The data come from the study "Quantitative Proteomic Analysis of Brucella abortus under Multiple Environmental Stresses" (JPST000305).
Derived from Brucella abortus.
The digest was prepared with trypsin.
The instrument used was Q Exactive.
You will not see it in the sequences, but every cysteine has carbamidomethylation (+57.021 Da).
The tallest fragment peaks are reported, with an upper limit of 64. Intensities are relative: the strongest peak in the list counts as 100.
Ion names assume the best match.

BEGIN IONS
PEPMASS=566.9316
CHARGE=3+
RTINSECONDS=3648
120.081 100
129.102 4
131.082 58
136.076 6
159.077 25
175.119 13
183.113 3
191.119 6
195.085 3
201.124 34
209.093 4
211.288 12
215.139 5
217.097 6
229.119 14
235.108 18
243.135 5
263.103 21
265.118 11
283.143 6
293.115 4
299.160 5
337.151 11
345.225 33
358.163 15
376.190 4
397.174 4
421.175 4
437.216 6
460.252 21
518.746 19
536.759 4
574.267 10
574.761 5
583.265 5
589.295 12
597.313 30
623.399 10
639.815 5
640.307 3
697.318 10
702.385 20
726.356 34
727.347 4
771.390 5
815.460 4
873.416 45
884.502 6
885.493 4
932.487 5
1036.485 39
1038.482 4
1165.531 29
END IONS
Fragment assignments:
  120.081 immonium F
  131.082 a2
  136.076 immonium Y
  159.077 b2
  175.119 y1
  201.124 internal DI-CO
  215.139 internal IE-CO
  229.119 internal DI
  235.108 internal FD-CO
  243.135 internal IE
  263.103 internal FD
  265.118 internal EY-CO
  293.115 internal EY
  299.160 y5++
  345.225 y3
  358.163 internal DIE
  376.190 internal FDI
  421.175 b4
  437.216 y7++
  460.252 y4
  518.746 y8++
  574.267 y9-H2O++
  574.761 y9-NH3++
  583.265 y9++
  597.313 y5
  639.815 y10++
  697.318 y11++
  726.356 y6
  873.416 y7
  1036.485 y8
  1165.531 y9
Candidate: SAFDIEYFEHDGLR 99%
Molecular formula: C77H107N19O25
Monoisotopic mass: 1697.7686 Da
Precursor error: +2.6 ppm
Intensity explained: 82%
Cleavages seen: 11 of 13